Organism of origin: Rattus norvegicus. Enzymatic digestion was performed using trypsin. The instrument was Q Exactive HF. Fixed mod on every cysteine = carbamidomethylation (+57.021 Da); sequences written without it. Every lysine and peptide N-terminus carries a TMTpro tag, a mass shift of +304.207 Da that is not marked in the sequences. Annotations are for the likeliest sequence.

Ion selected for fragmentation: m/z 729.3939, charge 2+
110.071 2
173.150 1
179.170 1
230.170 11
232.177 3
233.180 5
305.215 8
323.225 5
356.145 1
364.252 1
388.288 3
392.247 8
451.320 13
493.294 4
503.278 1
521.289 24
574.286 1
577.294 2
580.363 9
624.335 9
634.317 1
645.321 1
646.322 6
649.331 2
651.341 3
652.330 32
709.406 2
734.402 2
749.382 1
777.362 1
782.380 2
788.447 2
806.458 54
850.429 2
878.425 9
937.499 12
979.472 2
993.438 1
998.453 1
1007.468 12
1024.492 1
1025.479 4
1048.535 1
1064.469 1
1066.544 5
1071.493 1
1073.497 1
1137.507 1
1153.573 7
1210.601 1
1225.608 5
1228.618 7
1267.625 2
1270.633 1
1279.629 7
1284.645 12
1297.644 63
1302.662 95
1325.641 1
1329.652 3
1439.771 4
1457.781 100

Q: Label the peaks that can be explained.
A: 305.215 is intact tag, 356.145 is int(PEE), 364.252 is a1, 392.247 is b1, 451.320 is y1, 493.294 is a2, 503.278 is b2-H2O, 521.289 is b2, 580.363 is y2, 624.335 is a3, 634.317 is b3-H2O, 652.330 is b3, 709.406 is y3, 749.382 is b4, 788.447 is y4-H2O, 806.458 is y4, 850.429 is a5, 878.425 is b5, 937.499 is y5, 979.472 is a6, 1007.468 is b6, 1048.535 is y6-H2O, 1066.544 is y6, 1457.781 is precursor

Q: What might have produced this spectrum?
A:
1. SEMPEEK [secure]

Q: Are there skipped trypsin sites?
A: Missed cleavages: none.